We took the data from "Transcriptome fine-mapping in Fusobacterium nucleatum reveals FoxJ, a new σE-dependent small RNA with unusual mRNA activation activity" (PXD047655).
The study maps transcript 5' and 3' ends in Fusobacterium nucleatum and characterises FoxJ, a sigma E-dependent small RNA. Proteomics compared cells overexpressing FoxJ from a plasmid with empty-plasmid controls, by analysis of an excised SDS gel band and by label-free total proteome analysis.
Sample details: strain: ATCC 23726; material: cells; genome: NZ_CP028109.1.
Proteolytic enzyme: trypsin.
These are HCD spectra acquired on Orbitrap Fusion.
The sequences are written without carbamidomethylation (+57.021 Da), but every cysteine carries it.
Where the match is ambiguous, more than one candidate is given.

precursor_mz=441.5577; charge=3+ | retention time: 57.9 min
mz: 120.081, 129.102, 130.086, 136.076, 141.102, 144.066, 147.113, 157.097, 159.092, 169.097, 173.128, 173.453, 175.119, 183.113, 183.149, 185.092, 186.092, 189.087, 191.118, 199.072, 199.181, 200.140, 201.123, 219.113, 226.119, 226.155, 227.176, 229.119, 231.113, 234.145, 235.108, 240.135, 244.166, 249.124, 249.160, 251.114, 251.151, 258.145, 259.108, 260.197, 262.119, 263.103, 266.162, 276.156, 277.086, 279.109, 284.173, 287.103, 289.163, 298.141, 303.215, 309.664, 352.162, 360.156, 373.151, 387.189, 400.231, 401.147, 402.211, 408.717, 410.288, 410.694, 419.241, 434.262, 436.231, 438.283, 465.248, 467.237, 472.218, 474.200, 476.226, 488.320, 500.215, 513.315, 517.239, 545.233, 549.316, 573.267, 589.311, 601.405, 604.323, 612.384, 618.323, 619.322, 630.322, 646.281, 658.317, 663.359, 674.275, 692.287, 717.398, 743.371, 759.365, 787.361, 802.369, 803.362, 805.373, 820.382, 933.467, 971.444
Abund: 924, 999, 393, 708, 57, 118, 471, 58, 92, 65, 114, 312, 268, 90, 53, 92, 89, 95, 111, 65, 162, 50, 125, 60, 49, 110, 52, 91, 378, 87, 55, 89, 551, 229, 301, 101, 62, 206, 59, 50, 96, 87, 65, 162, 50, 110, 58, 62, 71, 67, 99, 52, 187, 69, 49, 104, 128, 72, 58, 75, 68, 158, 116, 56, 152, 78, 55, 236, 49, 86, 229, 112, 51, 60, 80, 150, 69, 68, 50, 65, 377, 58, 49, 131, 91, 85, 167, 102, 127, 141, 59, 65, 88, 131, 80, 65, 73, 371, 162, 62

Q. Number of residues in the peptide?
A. Residues: 11.

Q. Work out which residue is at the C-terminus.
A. Residue: lysine (K).

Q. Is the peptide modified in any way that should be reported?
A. No, there is none to report.

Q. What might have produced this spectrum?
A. EFILSDRGEEK
Confidence in the match: near certain, 99%

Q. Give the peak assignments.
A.
y1-H2O: 129.102
Imm-F: 120.081
y1: 147.113
y1-NH3: 130.086
y7: 820.382
y8 2+: 467.237
a2: 249.124
y2-H2O: 258.145
y8: 933.467
y2: 276.156
y7 2+: 410.694
y3-H2O: 387.189
y7-H2O: 802.369
y7-NH3: 803.362
b2-H2O: 259.108
y5 2+: 309.664
y5: 618.323
int(RGEE): 472.218

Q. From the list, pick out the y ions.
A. y1, y2, y5, y7 and y8.

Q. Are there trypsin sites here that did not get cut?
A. It contains 1, located after R7.

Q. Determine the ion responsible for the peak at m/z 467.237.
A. m/z 467.237: y8 2+, the last 8 residues (LSDRGEEK), charge 2+.